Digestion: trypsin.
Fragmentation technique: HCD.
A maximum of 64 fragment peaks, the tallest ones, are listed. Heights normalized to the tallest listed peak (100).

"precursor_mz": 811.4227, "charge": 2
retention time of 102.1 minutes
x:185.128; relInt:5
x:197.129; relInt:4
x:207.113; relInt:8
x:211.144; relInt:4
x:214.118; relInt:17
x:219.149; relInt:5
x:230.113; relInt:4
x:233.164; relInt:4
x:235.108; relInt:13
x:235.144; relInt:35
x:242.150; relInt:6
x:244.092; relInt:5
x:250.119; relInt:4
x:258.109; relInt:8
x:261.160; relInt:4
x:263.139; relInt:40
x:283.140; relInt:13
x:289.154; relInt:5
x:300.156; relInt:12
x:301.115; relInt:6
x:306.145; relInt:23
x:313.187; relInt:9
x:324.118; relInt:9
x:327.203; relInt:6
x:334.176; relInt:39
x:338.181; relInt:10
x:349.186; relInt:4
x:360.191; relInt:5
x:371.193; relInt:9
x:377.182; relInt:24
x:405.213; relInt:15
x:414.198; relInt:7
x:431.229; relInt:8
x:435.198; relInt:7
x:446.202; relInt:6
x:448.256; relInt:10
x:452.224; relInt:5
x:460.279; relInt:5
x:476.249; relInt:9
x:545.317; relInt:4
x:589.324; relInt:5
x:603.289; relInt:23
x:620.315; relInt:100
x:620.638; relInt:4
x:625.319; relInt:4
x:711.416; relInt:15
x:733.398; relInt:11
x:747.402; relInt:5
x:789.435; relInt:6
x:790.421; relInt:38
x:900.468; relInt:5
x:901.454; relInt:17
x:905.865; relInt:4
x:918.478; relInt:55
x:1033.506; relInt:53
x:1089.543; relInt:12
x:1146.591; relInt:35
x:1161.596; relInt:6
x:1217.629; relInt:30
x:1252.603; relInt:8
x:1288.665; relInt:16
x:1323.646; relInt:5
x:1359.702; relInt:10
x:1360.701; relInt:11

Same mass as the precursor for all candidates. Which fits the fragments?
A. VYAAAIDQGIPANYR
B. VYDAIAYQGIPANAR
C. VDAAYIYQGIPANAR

VYAAAIDQGIPANYR, option A. How many b and y ions does each candidate match? 15 for A, 3 for B and 1 for C.

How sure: 99%
What each peak is: 338.181 is y2; 452.224 is y3; 620.315 is y5; 733.398 is y6; 790.421 is y7; 918.478 is y8; 1033.506 is y9; 1146.591 is y10; 1217.629 is y11; 1288.665 is y12; 1359.702 is y13; 263.139 is b2; 334.176 is b3; 405.213 is b4; 476.249 is b5; 435.198 is y3-NH3; 603.289 is y5-NH3; 901.454 is y8-NH3; 235.144 is a2; 448.256 is a5; 185.128 is internal-AI; 207.113 is internal-YA-CO; 211.144 is internal-IP; 214.118 is internal-AAA; 235.108 is internal-YA; 244.092 is internal-DQ; 283.140 is internal-PAN; 300.156 is internal-AID; 301.115 is internal-DQG; 306.145 is internal-YAA; 327.203 is internal-AAAI; 371.193 is internal-AAID; 377.182 is internal-YAAA; 414.198 is internal-IDQG; 446.202 is internal-PANY; 1360.701 is y13 13C